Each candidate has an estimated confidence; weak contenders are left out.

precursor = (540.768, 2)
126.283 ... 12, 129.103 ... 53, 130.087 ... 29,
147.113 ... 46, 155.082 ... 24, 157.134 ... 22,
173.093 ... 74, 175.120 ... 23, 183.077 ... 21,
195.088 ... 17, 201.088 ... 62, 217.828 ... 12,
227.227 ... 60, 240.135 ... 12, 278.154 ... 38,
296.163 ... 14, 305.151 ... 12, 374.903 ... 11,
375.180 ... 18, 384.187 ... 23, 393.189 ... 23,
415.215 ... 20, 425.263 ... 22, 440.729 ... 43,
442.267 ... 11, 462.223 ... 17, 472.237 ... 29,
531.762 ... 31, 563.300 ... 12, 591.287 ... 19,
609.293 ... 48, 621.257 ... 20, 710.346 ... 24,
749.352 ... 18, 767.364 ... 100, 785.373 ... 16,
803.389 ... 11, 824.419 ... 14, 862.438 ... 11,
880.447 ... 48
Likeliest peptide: EALGTHGHMK, 0.99
Mods: none
Theoretical neutral mass: 1079.5182 Da
Explained intensity: 76%
Protein's organism: Danio rerio
Assigned peaks: y7 at 767.364 | a2 at 173.093 | b2 at 201.088 | y1-H2O at 129.103 | b6 at 609.293 | y8 at 880.447 | y1 at 147.113 | y8++ at 440.729 | y2 at 278.154 | parent-H2O++ at 531.762 | b5 at 472.237 | y1-NH3 at 130.087 | y6 at 710.346 | b8-H2O++ at 393.189 | y7++ at 384.187 | b2-H2O at 183.077 | y3 at 415.215 | b6-H2O at 591.287 | y7-H2O++ at 375.180 | y7-H2O at 749.352 | HG internal at 195.088 | b8-H2O at 785.373 | b3-H2O at 296.163 | b6++ at 305.151 | b8 at 803.389 | y8-H2O at 862.438

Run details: Material from Danio rerio was analysed. Proteins were proteolysed with trypsin. The spectra were recorded with HCD fragmentation.